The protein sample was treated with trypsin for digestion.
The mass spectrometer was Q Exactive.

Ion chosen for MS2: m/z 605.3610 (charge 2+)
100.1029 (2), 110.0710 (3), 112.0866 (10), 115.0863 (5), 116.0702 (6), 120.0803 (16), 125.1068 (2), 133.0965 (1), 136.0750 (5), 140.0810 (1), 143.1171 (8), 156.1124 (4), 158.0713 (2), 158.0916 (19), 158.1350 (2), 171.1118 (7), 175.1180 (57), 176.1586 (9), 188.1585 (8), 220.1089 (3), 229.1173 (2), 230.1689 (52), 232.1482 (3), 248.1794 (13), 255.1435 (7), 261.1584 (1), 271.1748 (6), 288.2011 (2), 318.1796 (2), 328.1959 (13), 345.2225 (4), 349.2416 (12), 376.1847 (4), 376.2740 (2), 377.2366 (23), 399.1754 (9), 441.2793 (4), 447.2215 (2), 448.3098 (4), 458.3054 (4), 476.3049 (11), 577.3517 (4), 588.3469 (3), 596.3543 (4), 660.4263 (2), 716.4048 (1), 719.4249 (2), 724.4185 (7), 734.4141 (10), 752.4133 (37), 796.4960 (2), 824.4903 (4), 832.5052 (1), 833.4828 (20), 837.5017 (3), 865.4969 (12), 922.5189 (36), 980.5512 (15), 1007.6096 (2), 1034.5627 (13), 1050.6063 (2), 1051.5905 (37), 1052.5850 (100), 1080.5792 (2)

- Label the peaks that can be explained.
  m/z 112.09: Imm-R-NH3
m/z 120.08: Imm-F
m/z 143.12: int. LG-CO
m/z 158.09: y1-NH3
m/z 171.11: int. LG
m/z 175.12: y1
m/z 229.12: int. VE
m/z 230.17: tag ion
m/z 261.16: int. FL
m/z 271.17: y2-NH3
m/z 288.20: y2
m/z 318.18: int. FLG
m/z 328.20: y3-NH3
m/z 345.22: y3
m/z 349.24: a1
m/z 376.18: int. VEF
m/z 377.24: b1
m/z 441.28: y4-NH3
m/z 447.22: int. EFLG
m/z 448.31: a2
m/z 458.31: y4
m/z 476.30: b2
m/z 577.35: a3
m/z 588.35: y5-NH3
m/z 596.35: precursor-H2O++
m/z 716.40: y6-H2O
m/z 724.42: a4
m/z 734.41: y6
m/z 752.41: b4
m/z 833.48: y7
m/z 837.50: a5
m/z 865.50: b5
m/z 922.52: b6

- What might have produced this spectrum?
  {"(+229.16)-FVEFLGLR": "99%"}

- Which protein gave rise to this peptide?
  Beta-catenin-like protein 1 (NEMVEDRAFT_v1g186817, A7S818), residues 365 to 372.

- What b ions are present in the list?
  b1, b2, b4, b5 and b6.

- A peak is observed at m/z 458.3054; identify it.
  m/z 458.3054 is assigned as y4, that is, the last 4 residues (LGLR), charge 1+.

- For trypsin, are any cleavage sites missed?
  Count: 0.